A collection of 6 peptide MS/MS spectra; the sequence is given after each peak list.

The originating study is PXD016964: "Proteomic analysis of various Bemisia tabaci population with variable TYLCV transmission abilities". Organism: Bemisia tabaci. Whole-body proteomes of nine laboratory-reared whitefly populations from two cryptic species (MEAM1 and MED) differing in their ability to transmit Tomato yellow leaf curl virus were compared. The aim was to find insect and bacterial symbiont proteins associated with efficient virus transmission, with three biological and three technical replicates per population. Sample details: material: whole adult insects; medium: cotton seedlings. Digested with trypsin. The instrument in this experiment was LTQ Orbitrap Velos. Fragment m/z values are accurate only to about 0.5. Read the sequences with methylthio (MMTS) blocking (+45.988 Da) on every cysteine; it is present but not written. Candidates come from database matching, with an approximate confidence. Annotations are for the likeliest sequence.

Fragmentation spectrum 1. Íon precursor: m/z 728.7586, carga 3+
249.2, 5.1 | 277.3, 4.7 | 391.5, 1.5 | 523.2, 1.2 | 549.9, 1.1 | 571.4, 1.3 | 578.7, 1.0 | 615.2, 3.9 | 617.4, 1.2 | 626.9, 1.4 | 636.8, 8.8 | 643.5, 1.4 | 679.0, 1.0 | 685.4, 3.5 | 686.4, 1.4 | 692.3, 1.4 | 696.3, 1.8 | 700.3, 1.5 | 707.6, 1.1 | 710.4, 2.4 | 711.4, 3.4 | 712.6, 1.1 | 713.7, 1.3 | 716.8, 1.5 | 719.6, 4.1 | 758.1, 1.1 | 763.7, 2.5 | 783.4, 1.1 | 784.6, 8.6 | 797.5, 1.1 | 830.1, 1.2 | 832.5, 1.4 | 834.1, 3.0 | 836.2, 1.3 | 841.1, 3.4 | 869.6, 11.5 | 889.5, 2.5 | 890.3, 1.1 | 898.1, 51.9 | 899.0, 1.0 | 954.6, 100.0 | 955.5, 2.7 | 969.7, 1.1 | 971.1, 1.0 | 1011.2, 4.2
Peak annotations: 784.6 (y14^2), 841.1 (y15^2), 869.6 (y16^2), 898.1 (y17^2), 954.6 (y18^2), 636.8 (y18^3), 277.3 (b2), 249.2 (a2)
Potential peptides: {"YLLGGIEQVIGLNKDTLLPK": "very high, 99%"}
Elemental formula: C101H170N24O29 | Matched intensity: 75% | Backbone bonds with an ion: 5 of 19 | Species: Bemisia tabaci | Measured neutral mass: 2183.254 Da

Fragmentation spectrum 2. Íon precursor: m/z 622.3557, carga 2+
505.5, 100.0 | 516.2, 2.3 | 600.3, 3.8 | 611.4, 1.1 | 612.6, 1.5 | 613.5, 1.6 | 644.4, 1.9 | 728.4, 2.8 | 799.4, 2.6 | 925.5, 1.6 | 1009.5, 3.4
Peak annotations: 600.3 (y6), 728.4 (y7), 799.4 (y8), 1009.5 (y10), 505.5 (y10^2), 516.2 (b5), 644.4 (b6), 925.5 (b9)
Potential peptides: {"AYPLAQPALATK": "high, 90%"}
Elemental formula: C58H94N14O16 | Matched intensity: 97% | Backbone bonds with an ion: 5 of 11 | Species: Bemisia tabaci | Measured neutral mass: 1242.697 Da

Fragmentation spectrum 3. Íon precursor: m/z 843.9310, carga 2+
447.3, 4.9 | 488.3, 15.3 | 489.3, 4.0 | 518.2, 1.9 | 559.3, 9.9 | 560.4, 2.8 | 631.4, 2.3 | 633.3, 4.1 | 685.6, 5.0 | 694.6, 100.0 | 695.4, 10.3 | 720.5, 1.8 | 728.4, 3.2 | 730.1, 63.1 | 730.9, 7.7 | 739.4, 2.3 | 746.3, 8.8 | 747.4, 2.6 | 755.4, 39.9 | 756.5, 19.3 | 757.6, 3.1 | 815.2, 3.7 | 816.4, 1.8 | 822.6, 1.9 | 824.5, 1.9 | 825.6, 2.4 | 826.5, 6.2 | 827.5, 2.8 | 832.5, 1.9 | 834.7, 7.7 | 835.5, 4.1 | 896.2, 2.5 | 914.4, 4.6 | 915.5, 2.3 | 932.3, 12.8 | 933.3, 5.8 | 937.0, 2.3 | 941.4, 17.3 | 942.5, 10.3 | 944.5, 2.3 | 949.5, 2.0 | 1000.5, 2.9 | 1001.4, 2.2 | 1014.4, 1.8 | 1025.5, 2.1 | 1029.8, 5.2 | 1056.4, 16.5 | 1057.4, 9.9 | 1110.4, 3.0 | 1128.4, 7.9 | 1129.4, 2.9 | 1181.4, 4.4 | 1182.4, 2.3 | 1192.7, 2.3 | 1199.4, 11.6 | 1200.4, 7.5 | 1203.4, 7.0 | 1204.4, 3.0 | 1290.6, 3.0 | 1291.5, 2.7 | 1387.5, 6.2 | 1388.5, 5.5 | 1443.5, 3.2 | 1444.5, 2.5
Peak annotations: 488.3 (y4), 559.3 (y5), 755.4 (y7), 941.4 (y8), 1056.4 (y9), 1203.4 (y10), 1290.6 (y11), 1387.5 (y12), 694.6 (y12^2), 730.1 (y13^2), 631.4 (b6), 746.3 (b7), 932.3 (b8), 1128.4 (b10), 1199.4 (b11), 1443.5 (b13), 728.4 (b7-H2O), 914.4 (b8-H2O), 1110.4 (b10-H2O), 1181.4 (b11-H2O), 489.3 (y4 13C), 560.4 (y5 13C), 747.4 (b7 13C), 756.5 (y7 13C), 915.5 (b8-H2O 13C), 933.3 (b8 13C), 942.5 (y8 13C), 1057.4 (y9 13C), 1129.4 (b10 13C), 1182.4 (b11-H2O 13C), 1200.4 (b11 13C), 1204.4 (y10 13C), 1291.5 (y11 13C), 1388.5 (y12 13C), 1444.5 (b13 13C)
Potential peptides: {"IDAPSFDWPVAPFPK": "very high, 99%"}
Elemental formula: C83H115N17O21 | Matched intensity: 81% | Backbone bonds with an ion: 10 of 14 | Species: Bemisia tabaci | Measured neutral mass: 1685.847 Da

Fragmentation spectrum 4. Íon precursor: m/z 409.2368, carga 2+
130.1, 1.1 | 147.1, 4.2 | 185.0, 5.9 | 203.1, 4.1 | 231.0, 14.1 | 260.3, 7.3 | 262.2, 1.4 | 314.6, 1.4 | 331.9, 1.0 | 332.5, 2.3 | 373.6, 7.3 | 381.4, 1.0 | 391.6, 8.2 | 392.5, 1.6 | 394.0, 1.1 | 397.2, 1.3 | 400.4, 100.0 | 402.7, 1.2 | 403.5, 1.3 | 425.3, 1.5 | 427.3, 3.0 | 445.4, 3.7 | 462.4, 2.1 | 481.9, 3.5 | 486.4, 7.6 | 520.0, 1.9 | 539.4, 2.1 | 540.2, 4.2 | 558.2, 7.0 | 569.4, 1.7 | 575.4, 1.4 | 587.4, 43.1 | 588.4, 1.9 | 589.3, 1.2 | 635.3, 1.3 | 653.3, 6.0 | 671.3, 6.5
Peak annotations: 147.1 (y1), 260.3 (y2), 486.4 (y4), 587.4 (y5), 231.0 (b2), 445.4 (b4), 558.2 (b5), 671.3 (b6), 427.3 (b4-H2O), 540.2 (b5-H2O), 653.3 (b6-H2O), 203.1 (a2), 400.4 (prec-H2O^2), 588.4 (y5 13C)
Potential peptides: {"DDTLILK": "very high, 99%"}
Elemental formula: C36H64N8O13 | Matched intensity: 80% | Backbone bonds with an ion: 5 of 6 | Species: Bemisia tabaci | Measured neutral mass: 816.459 Da

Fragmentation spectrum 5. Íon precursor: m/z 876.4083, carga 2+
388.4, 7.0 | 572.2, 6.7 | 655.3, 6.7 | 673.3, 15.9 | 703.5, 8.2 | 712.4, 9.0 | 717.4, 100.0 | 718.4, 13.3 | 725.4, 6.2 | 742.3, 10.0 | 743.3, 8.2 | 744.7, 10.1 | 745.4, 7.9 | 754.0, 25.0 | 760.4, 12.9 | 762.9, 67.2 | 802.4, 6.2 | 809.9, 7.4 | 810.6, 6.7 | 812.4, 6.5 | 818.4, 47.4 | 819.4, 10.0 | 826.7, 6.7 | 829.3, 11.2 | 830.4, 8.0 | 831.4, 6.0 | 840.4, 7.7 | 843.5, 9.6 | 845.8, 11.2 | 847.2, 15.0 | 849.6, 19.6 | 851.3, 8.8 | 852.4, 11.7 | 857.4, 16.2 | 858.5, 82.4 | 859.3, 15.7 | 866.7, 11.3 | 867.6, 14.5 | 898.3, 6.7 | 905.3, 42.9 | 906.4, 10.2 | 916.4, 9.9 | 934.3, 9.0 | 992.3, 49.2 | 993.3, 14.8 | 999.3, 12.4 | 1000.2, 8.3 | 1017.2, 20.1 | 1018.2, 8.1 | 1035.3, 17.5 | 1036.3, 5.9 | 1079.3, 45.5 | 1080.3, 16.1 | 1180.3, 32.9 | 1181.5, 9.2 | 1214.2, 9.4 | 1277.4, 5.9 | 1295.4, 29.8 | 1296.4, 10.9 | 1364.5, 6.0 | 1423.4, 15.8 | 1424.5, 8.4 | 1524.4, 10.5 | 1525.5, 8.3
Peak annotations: 717.4 (y7), 818.4 (y8), 905.3 (y9), 992.3 (y10), 1079.3 (y11), 1180.3 (y12), 1295.4 (y13), 1423.4 (y14), 712.4 (y14^2), 1524.4 (y15), 762.9 (y15^2), 572.2 (b5), 673.3 (b6), 760.4 (b7), 847.2 (b8), 934.3 (b9), 1035.3 (b10), 1364.5 (b13), 1277.4 (y13-H2O), 655.3 (b6-H2O), 742.3 (b7-H2O), 829.3 (b8-H2O), 1017.2 (b10-H2O), 867.6 (prec-H2O^2), 718.4 (y7 13C), 906.4 (y9 13C), 993.3 (y10 13C), 1018.2 (b10-H2O 13C), 1036.3 (b10 13C), 1080.3 (y11 13C), 1181.5 (y12 13C), 1296.4 (y13 13C), 1424.5 (y14 13C), 1525.5 (y15 13C)
Potential peptides: {"NITQDTSSSTPTMSGPK": "very high, 99%"}
Elemental formula: C70H118N20O30S | Matched intensity: 66% | Backbone bonds with an ion: 10 of 16 | Species: Bemisia tabaci | Measured neutral mass: 1750.802 Da

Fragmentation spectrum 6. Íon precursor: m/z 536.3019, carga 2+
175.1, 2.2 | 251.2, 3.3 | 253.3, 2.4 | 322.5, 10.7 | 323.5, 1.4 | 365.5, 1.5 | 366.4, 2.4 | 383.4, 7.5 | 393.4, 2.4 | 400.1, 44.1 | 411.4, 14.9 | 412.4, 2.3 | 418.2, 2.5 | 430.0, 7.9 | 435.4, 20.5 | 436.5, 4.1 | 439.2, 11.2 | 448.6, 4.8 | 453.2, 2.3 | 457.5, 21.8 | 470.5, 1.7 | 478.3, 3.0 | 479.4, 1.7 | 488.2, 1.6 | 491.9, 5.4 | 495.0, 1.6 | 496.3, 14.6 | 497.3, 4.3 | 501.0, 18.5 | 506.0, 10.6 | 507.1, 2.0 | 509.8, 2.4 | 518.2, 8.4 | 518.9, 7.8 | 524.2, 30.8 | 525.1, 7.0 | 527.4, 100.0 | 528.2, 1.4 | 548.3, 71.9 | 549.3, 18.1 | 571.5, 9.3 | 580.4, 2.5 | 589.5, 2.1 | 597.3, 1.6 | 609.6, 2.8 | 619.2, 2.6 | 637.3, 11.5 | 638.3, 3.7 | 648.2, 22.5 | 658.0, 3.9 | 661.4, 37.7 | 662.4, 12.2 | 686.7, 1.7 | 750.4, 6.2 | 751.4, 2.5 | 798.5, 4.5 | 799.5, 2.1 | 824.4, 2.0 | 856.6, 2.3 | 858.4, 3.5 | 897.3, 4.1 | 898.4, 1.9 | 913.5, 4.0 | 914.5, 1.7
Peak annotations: 175.1 (y1), 435.4 (y3), 548.3 (y4), 661.4 (y5), 798.5 (y6), 400.1 (y6^2), 913.5 (y7), 457.5 (y7^2), 501.0 (y8^2), 411.4 (b4), 524.2 (b5), 637.3 (b6), 750.4 (b7), 897.3 (b8), 418.2 (y3-NH3), 506.0 (b5-H2O), 619.2 (b6-H2O), 496.3 (a5), 527.4 (prec-H2O^2), 412.4 (b4 13C), 436.5 (y3 13C), 507.1 (b5-H2O 13C), 525.1 (b5 13C), 549.3 (y4 13C), 638.3 (b6 13C), 662.4 (y5 13C), 751.4 (b7 13C), 799.5 (y6 13C), 898.4 (b8 13C), 914.5 (y7 13C)
Potential peptides: {"ASDHIIIFR": "very high, 99%"}
Elemental formula: C49H78N14O13 | Matched intensity: 76% | Backbone bonds with an ion: 8 of 8 | Species: Bemisia tabaci | Measured neutral mass: 1070.589 Da